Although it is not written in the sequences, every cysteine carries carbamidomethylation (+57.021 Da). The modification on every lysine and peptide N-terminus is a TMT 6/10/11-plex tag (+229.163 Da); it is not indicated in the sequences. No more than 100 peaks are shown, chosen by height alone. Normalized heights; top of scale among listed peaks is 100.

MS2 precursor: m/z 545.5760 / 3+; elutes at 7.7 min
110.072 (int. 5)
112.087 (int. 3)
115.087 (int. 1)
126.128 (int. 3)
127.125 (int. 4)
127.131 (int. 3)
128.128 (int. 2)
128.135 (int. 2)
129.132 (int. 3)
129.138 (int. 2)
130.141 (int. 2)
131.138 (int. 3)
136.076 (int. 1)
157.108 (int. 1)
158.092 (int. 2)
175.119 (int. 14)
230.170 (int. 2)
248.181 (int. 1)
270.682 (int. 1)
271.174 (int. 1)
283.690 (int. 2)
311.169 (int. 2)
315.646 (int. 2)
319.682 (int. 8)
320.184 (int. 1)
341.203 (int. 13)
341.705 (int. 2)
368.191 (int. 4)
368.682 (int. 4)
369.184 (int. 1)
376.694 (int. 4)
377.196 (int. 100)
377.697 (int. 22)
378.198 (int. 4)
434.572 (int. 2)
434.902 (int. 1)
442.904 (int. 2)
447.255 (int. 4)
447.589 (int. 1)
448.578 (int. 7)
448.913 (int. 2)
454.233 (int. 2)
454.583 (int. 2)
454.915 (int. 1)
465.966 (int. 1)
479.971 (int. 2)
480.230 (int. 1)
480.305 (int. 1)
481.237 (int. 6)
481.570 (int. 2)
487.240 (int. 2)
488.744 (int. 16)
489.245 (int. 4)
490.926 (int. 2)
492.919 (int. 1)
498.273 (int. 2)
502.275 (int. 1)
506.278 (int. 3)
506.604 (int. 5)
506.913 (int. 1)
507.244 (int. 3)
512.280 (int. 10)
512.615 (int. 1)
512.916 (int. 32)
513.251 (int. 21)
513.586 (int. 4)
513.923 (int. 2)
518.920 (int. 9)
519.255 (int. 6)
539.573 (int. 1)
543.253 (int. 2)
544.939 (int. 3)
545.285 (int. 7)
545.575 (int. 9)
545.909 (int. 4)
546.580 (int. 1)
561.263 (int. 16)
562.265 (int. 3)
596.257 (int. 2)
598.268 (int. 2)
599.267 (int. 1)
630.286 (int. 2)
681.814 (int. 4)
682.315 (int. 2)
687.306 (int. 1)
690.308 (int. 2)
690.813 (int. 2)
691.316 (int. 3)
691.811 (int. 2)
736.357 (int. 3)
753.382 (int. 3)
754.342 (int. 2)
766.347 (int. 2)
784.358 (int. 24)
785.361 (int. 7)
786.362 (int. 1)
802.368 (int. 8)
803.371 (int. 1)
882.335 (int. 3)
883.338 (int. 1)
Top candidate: HRDDPGS[+79.9663]PSSDR
Assignment confidence: 0.99
Runners-up: n/a
Modifications: phosphorylation on S7; Molecular formula: C59[13C]4H101N21[15N]O27P; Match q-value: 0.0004; From protein: Ribonuclease 3 (drosha, A2RV16); Protein positions: 252-263; Organism: Danio rerio; Measured neutral mass: 1633.706 Da; Order taken from the database: H1-D3, P5-G6, P8-D11
Fragment assignments: 377.196 (b(4) 2+), 512.916 (precursor-H3PO4 3+), 784.358 (y(8)-H3PO4), 377.697 (b(4) 2+ 13C), 513.251 (precursor-H3PO4 3+ 13C), 561.263 (y(5)), 488.744 (b(7)-H3PO4 2+), 175.119 (y(1)), 545.575 (precursor 3+), 319.682 (b(3) 2+), 785.361 (y(8)-H3PO4 13C), 110.072 (immonium H), 368.191 (b(4)-H2O 2+), 681.814 (b(11)-H3PO4 2+), 545.909 (precursor 3+ 13C), 378.198 (b(4) 2+ 13C2), 489.245 (b(7)-H3PO4 2+ 13C), 127.125 (reporter ion), 368.682 (b(4)-NH3 2+), 513.586 (precursor-H3PO4 3+ 13C2), 736.357 (b(4)-NH3), 131.138 (reporter ion), 562.265 (y(5) 13C), 129.132 (reporter ion), 882.335 (y(8)), 753.382 (b(4)), 127.131 (reporter ion), 112.087 (immonium R-NH3), 126.128 (reporter ion), 454.233 (b(6) 2+), 311.169 (b(3)-NH3 2+), 130.141 (reporter ion), 129.138 (reporter ion), 158.092 (y(1)-NH3), 513.923 (precursor-H3PO4 3+ 13C3), 630.286 (y(6)-H3PO4), 315.646 (y(6)-H3PO4 2+), 682.315 (b(11)-H3PO4 2+ 13C), 543.253 (y(5)-H2O), 128.128 (reporter ion), 128.135 (reporter ion), 230.170 (cleaved tag), 320.184 (b(3) 2+ 13C), 539.573 (precursor-H2O 3+), 369.184 (b(4)-NH3 2+ 13C), 687.306 (y(7)-H3PO4), 786.362 (y(8)-H3PO4 13C2), 157.108 (y(1)-H2O), 883.338 (y(8) 13C)

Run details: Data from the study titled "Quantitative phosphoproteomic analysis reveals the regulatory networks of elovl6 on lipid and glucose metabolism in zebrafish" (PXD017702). The origin of the sample is Danio rerio. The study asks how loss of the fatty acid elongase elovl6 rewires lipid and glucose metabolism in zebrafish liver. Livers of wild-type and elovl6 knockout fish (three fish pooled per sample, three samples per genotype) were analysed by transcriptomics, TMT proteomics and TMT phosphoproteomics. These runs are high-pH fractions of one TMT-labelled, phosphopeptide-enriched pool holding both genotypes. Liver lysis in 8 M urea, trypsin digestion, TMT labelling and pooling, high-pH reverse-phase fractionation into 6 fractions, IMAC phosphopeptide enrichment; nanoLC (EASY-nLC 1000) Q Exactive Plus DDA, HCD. Recorded for this sample: material: liver; extract: IMAC phosphopeptide enrichment; tmt mix: wild type and elovl6 knockout livers. The peptides result from digestion with trypsin. Recorded with HCD fragmentation (instrument: Q Exactive Plus).